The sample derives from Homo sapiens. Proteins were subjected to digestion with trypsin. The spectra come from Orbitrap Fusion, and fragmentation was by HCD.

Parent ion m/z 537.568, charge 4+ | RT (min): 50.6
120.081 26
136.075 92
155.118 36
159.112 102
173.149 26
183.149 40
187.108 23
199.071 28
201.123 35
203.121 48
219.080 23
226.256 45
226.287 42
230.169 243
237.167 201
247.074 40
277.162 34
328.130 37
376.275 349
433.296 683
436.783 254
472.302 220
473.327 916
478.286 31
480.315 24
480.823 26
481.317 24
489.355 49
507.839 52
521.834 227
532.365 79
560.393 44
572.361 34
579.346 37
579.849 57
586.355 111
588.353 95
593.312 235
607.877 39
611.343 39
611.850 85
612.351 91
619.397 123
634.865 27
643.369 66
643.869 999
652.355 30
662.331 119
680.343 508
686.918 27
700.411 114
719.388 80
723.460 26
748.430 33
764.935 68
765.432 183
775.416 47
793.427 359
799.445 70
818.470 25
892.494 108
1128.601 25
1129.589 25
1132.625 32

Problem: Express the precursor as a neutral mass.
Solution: Subtract 1.00728 from the m/z and multiply the result by 4: 2146.243 Da.

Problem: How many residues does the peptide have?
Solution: 14 residues in total.

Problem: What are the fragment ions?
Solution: 376.275 is y1 +K(+229.16), 433.296 is y2 +G, 532.365 is y3 +V, 619.397 is y4 +S, 436.783 is b4(2+), 472.302 is b5(2+) +A, 521.834 is b6(2+) +V, 586.355 is b7(2+) +E, 643.869 is b8(2+) +D, 700.411 is b9(2+) +L, 764.935 is b10(2+) +E, 634.865 is b8-H2O(2+), 799.445 is b11-H2O(2+), 159.112 is internal SV-CO, 187.108 is internal SV, 230.169 is whole tag

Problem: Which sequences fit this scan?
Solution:
1) (+229.16)-LGK(+229.16)DAVEDLESVGK(+229.16), 99%

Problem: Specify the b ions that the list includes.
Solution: b4, b5, b6, b7, b8, b9 and b10.

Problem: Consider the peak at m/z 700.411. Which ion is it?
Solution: Peak at m/z 700.411, assigned b9(2+): the first 9 residues (LGKDAVEDL), charge 2+.

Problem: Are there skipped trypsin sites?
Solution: Yes; the enzyme missed 1, after K3.

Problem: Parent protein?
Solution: Dermcidin (DCD, P81605), residues 83 to 96.